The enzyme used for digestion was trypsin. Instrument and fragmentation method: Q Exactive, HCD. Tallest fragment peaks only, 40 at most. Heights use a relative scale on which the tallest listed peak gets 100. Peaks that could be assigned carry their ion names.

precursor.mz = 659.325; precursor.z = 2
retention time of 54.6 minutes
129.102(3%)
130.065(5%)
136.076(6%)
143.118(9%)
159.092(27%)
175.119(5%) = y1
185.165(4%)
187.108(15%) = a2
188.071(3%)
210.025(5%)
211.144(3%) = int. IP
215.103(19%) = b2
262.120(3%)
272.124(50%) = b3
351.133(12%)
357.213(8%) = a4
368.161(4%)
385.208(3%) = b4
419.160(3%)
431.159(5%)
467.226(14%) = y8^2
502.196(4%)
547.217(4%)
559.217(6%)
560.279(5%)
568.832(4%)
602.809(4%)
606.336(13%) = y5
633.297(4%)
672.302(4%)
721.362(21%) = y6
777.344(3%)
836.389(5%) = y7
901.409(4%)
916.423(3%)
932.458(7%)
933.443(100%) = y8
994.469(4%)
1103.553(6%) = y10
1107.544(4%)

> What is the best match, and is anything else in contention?
DVGIPDN(+0.98)FGQVR
Certainty: very high, 99%
Other candidates: none in contention

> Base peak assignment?
Ion: y8. m/z: 933.443. Corresponds to the last 8 residues (PDNFGQVR), charge 1+.

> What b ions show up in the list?
b2, b3 and b4.

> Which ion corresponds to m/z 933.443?
mz=933.443; ion=y8; description=the last 8 residues (PDNFGQVR), charge 1+